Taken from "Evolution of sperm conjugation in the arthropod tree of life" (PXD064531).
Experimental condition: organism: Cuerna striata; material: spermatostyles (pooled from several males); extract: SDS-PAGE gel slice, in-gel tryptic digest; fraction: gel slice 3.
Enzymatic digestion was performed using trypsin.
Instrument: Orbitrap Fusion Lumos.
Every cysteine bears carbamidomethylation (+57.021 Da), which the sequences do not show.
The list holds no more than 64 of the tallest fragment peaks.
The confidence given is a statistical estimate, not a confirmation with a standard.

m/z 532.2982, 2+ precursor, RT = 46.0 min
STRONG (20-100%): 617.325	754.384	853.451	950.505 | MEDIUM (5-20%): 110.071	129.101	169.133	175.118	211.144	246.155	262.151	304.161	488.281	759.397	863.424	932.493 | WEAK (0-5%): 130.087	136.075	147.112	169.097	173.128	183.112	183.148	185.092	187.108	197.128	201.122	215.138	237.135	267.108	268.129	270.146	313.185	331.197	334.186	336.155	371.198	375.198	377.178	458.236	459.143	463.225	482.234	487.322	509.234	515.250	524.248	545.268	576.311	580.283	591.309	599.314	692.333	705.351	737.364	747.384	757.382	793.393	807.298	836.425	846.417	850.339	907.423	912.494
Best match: IPVHELEAR
Assignment confidence: 99%
Modified residues: none; Elemental formula: C47H78N14O14; Explained intensity: 73%; Source protein: Mitochondrial-processing peptidase subunit beta (g.26414, A0A1B6GLP2); Measured neutral mass: 1062.582 Da; Residues the ladder does not order: none
Ion assignments:
110.071  H immonium
169.133  internal PV-CO
175.118  y1
183.148  a2
197.128  internal PV
211.144  b2
237.135  internal VH
246.155  y2
267.108  internal HE
334.186  internal PVH
375.198  y3
488.281  y4
509.234  internal HELE
576.311  b5
599.314  y5-H2O
617.325  y5
705.351  internal PVHELE
737.364  y6-NH3
754.384  y6
836.425  y7-NH3
853.451  y7
932.493  y8-H2O
950.505  y8